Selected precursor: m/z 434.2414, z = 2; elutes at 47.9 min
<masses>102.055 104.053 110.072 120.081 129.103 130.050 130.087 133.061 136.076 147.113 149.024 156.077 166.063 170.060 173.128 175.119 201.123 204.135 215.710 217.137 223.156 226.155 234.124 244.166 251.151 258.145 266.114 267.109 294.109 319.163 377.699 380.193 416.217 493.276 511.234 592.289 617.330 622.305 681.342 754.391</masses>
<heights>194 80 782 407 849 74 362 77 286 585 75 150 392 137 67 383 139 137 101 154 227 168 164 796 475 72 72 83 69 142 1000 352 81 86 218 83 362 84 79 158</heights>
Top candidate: IHELMPK
Confidence: 99%
Not ruled out: nothing close
Mods: none
Formula: C39H66N10O10S
Calculated monoisotopic mass: 866.4684 Da
Precursor mass error: -0.2 ppm
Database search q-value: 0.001
Protein match: Mesencephalic astrocyte derived neurotrophic factor (MANF, E1C9J2)
Position in protein: 162-168
Organism: Gallus gallus
Fragment annotation: immonium E at 102.06; immonium M at 104.05; immonium H at 110.07; y1-H2O+ at 129.10; y1-NH3+ at 130.09; y1+ at 147.11; a2+ at 223.16; y2-H2O+ at 226.16; y2+ at 244.17; b2+ at 251.15; int. HE at 267.11; y6++ at 377.70; b3+ at 380.19; b4+ at 493.28; int. HELM at 511.23; y5+ at 617.33; y6+ at 754.39

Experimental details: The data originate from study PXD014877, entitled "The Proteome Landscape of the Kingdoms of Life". Protease: trypsin. Instrument = Q Exactive; fragmentation = HCD.